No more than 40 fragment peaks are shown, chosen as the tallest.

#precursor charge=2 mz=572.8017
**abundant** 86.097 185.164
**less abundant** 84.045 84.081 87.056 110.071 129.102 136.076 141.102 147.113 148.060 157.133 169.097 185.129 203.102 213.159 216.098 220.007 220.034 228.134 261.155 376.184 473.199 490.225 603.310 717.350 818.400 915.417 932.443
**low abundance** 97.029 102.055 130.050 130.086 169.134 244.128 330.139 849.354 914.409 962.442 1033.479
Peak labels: 147.11 = y1, 261.16 = y2, 376.18 = y3, 490.23 = y4, 603.31 = y5, 717.35 = y6, 818.40 = y7, 932.44 = y8, 213.16 = b2, 129.10 = y1-H2O, 130.09 = y1-NH3, 244.13 = y2-NH3, 473.20 = y4-NH3, 915.42 = y8-NH3, 185.16 = a2, 216.10 = internal-NT, 228.13 = internal-IN, 330.14 = internal-NTN, 84.08 = imm K-NH3, 86.10 = imm L/I, 87.06 = imm N
Suggested sequence: VINTNINDNK (confidence 0.99)
Monoisotopic mass: 1143.5884 Da
Precursor mass error: +0.4 ppm
Matched intensity: 76%
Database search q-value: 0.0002
Order not fixed by the main ion series: V1-I2

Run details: The sample was sourced from Plasmodium falciparum 3D7. Sample details: genotype: episomal PfRbx1-myc expression; treatment: Myc-Trap immunoprecipitation; extract: anti-Myc immunoprecipitate eluate. enzyme=trypsin. Which instrument and fragmentation? Q Exactive HF and HCD.